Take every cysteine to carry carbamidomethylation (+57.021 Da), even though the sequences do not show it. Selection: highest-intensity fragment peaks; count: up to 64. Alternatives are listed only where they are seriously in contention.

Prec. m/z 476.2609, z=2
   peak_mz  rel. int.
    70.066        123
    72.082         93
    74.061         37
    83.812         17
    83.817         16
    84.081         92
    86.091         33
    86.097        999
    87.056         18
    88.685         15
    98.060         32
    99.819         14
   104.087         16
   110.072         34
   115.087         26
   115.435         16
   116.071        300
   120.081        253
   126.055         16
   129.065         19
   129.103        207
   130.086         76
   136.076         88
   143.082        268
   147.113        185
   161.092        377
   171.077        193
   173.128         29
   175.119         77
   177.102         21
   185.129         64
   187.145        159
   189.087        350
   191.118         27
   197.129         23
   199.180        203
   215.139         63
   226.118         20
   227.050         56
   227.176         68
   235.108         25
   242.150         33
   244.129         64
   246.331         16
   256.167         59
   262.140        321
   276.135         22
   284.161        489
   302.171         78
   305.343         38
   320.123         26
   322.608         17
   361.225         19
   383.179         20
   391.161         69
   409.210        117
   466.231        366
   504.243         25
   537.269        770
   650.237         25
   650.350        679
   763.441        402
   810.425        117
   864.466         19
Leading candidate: STLLAGFDK, 0.99
PTMs: none | Formula: C43H70N10O14 | Monoisotopic mass: 950.5073 Da | Explained intensity: 80% | Bond coverage: 7 of 8 | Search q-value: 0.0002 | Species: Verticillium dahliae | Precursor neutral mass: 950.507 Da | Residues the ladder does not order: S1-T2
Fragment ions: imm T = 74.06, imm K-NH3 = 84.08, imm L/I = 86.10, imm F = 120.08, int. AG = 129.07, y1-H2O+ = 129.10, y1-NH3+ = 130.09, y1+ = 147.11, a2+ = 161.09, b2-H2O+ = 171.08, int. LA = 185.13, int. TL-CO = 187.15, b2+ = 189.09, int. TL-H2O = 197.13, int. LL-CO = 199.18, int. TL = 215.14, int. LL = 227.18, int. LAG = 242.15, y2-H2O+ = 244.13, y2+ = 262.14, int. AGF = 276.14, b3-H2O+ = 284.16, b3+ = 302.17, int. GFD = 320.12, int. AGFD = 391.16, y3+ = 409.21, y4+ = 466.23, y5+ = 537.27, y6+ = 650.35, y7+ = 763.44

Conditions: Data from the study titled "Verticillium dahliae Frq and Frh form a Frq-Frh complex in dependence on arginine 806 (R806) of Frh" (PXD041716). The material is from Verticillium dahliae JR2. Conditions of this sample: strain: JR2; material: mycelium; medium: simulated xylem medium; time: 2 days; extract: GFP pull-down eluate. The enzyme used for digestion was trypsin. Mass spectrometer: Q Exactive HF. These are deconvoluted peaks, so an ion of higher charge, the precursor included, can appear at its 1+ m/z.